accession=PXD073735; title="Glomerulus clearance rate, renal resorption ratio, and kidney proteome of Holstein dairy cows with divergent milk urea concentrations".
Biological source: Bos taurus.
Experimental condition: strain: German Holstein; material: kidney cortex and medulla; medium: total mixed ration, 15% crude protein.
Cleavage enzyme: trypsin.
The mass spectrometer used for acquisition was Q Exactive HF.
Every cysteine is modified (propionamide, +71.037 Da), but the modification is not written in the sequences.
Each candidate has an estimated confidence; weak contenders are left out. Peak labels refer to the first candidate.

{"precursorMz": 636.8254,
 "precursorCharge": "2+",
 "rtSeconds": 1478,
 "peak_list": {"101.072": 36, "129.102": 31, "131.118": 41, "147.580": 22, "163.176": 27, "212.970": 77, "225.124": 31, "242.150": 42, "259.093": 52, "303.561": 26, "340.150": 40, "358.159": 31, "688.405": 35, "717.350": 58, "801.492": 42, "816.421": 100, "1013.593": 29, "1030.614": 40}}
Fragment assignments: 717.350 -> y6, 816.421 -> y7 +V, 259.093 -> b2 +EE, 358.159 -> b3 +V, 129.102 -> y1-18, 340.150 -> b3-18, 101.072 -> Imm-Q
Proposed peptide: EEVVVDAQQQK (90%)
Theoretical neutral mass: 1271.6357 Da | Organism: Bos taurus | Measured neutral mass: 1271.636 Da | Order taken from the database: D6-K11